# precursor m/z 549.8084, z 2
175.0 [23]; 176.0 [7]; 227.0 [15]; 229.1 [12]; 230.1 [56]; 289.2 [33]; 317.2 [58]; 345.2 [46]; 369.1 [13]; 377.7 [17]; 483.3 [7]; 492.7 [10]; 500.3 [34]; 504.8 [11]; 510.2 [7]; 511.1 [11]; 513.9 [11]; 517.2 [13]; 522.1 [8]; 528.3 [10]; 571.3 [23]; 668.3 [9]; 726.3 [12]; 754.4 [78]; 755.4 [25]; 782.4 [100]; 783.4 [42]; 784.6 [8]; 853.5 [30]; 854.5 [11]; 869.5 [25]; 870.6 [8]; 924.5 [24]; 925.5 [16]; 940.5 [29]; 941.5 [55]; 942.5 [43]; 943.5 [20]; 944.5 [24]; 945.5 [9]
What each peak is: 782.4 [y7], 754.4 [b5], 317.2 [b1], 345.2 [y3], 783.4 [y7 M+1], 500.3 [a3], 289.2 [a1], 853.5 [b6], 755.4 [b5 M+1], 924.5 [b7], 571.3 [y5], 175.0 [y1], 925.5 [b7 M+1], 229.1 [y2-NH3], 854.5 [b6 M+1], 528.3 [b3], 668.3 [y6-NH3], 510.2 [b3-H2O]
Leading candidate: (tmt)-SPNPEVAR
Confidence: secure
Theoretical neutral mass: 1097.6032 Da
Bond coverage: 5 of 7
Organism: Pelagomonas calceolata
Order not shown by the fragments: P2-N3, P4-E5

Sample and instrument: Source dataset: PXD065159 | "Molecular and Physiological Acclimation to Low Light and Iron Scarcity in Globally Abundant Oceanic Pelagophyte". The sample under study is from Pelagomonas calceolata. Cell pellets lysed, proteins reduced, alkylated, trypsin digested, C18 desalted, TMT10plex labelled with pooled reference channels, five sets fractionated by high-pH C18 and analysed on an LTQ Orbitrap Velos. Sample conditions: strain: CCMP1756; material: cells; medium: Aquil synthetic seawater; mixed conditions: iron replete, deplete and resupply at high and low light, day and night, plus pooled reference; fraction: 9. The digest was prepared with trypsin. The measurements used LTQ Orbitrap Velos as the mass spectrometer and CID for fragmentation. Fragment masses are of low resolution, good to about 0.5 m/z.